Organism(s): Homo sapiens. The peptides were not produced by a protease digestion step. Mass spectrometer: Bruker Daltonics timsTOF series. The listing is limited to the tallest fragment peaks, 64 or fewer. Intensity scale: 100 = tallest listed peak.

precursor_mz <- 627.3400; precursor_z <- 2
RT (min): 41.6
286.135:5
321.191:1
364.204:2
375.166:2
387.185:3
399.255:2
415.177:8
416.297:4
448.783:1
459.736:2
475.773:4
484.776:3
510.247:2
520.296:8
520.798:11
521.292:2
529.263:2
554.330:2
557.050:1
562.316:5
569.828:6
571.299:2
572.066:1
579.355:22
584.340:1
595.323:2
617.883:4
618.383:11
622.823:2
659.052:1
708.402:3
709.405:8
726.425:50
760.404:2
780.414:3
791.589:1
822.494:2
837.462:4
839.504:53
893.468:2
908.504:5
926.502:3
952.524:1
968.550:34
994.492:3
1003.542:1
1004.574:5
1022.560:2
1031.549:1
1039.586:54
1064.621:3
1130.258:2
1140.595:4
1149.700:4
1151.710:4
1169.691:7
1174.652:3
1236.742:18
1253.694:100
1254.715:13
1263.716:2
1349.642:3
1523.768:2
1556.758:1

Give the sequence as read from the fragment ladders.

The neutral mass calculated from the precursor m/z 627.3400 and charge 2+ is 1252.665 Da.

Series: y; read from: C-terminus; start: water plus a proton (19.018):
y? 416.297: +397.279 = unidentified residues
y? 579.355: +163.058 = Y
y? 726.425: +147.070 = F
y? 839.504: +113.079 = L/I
y? 968.550: +129.046 = E
y? 1039.586: +71.036 = A
Taking the last y ion from MH+ leaves 214.09 = perhaps D + V (order unknown)

b ladder (N-terminus first), start = proton (1.007):
b? 286.135: +285.128 = perhaps E + R (order unknown)
b? 415.177: +129.042 = E
b? 994.492: +579.315 = unidentified residues
From the end of the b ladder to the whole peptide (MH+, less water): 241.17 = perhaps K + L/I (order unknown)

b 994.492 plus y 416.297 differs from the neutral mass plus two protons by 156.11 = R

Combined: [214.09]AELFYR[241.17]. These steps give only the mass of each gap. Read L as L or I.

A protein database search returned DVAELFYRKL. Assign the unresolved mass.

DV accounts for the 214.09 gap (calc. 214.095).
KL accounts for the 241.17 gap (calc. 241.179).
Calculated mass 1252.682 Da; observed 1252.665 Da.

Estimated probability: 0.99
Peak labels:
- 286.135: b(3)
- 387.185: a(4)
- 415.177: b(4)
- 416.297: y(3)
- 475.773: y(7)-H2O++
- 484.776: y(7)++
- 510.247: b(5)-H2O
- 520.296: y(8)++
- 569.828: y(9)++
- 579.355: y(4)
- 595.323: internal FYRK
- 709.405: y(5)-NH3
- 726.425: y(5)
- 839.504: y(6)
- 968.550: y(7)
- 994.492: b(8)
- 1022.560: y(8)-NH3
- 1039.586: y(8)